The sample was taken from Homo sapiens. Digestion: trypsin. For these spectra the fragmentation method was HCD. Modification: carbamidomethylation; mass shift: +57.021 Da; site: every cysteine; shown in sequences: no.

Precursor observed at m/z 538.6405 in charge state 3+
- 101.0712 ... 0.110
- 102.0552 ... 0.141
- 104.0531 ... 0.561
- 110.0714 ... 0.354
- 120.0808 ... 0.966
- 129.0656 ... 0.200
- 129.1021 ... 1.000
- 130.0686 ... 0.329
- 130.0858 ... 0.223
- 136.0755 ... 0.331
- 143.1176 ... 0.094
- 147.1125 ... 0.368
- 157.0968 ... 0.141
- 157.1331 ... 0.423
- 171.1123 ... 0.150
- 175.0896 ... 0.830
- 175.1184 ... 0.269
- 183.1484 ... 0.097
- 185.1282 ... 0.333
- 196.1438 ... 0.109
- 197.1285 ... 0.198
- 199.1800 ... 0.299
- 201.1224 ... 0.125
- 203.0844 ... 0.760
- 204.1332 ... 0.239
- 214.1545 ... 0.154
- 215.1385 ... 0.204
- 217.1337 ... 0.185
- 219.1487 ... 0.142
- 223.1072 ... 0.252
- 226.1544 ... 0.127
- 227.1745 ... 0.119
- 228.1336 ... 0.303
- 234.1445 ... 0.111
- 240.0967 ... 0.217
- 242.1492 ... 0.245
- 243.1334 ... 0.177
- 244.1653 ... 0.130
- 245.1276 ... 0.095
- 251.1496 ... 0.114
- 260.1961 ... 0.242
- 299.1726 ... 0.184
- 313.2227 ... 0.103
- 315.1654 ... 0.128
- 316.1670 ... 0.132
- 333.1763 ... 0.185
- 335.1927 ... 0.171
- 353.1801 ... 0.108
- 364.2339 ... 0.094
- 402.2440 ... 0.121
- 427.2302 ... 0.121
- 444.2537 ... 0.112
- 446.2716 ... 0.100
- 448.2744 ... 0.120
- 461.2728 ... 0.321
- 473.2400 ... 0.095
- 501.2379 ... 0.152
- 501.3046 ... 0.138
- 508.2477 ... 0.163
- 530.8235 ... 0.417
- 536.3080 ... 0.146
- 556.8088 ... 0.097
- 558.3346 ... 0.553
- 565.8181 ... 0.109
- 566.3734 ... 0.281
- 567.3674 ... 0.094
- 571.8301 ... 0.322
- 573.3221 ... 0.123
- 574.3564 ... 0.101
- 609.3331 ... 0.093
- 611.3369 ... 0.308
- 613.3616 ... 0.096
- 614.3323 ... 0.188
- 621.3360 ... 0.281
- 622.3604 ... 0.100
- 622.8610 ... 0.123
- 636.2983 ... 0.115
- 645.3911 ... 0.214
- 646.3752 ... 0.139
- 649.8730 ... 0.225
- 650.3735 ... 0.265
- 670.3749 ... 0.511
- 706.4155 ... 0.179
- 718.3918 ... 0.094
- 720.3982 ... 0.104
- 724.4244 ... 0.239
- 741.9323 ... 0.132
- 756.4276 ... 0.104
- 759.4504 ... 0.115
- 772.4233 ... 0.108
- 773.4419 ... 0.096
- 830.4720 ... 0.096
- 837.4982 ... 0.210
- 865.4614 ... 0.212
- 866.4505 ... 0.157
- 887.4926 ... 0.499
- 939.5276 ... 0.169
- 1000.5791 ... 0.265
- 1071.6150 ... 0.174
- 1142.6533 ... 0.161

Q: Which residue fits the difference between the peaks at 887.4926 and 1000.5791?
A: The gap equals 113.0865 and corresponds to leucine or isoleucine (L/I), which has a residue mass of 113.0841.

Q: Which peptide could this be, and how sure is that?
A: MALGVAAINQAIKEGK [firm]

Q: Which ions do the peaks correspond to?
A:
  147.11 y(1)
  204.13 y(2)
  333.18 y(3)
  461.27 y(4)
  574.36 y(5)
  645.39 y(6)
  773.44 y(7)
  887.49 y(8)
  444.25 y(8)(2+)
  1000.58 y(9)
  1071.62 y(10)
  536.31 y(10)(2+)
  1142.65 y(11)
  571.83 y(11)(2+)
  649.87 y(13)(2+)
  706.42 y(14)(2+)
  741.93 y(15)(2+)
  203.08 b(2)
  316.17 b(3)
  614.33 b(7)
  129.10 y(1)-H2O
  130.09 y(1)-NH3
  315.17 y(3)-H2O
  756.43 y(7)-NH3
  175.09 a(2)
  228.13 int. GVA
  242.15 int. ALG
  299.17 int. AIN
  313.22 int. AIK
  427.23 int. AINQ
  101.07 immonium Q
  102.06 immonium E
  104.05 immonium M
  650.37 y(13)(2+) 13C

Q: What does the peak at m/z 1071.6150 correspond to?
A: The ion y(10) accounts for m/z 1071.6150: the last 10 residues (AINQAIKEGK), charge 1+.

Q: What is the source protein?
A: Ras GTPase-activating-like protein IQGAP3 (IQGAP3, Q86VI3), residues 609 to 624.

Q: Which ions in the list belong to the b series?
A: b2, b3 and b7.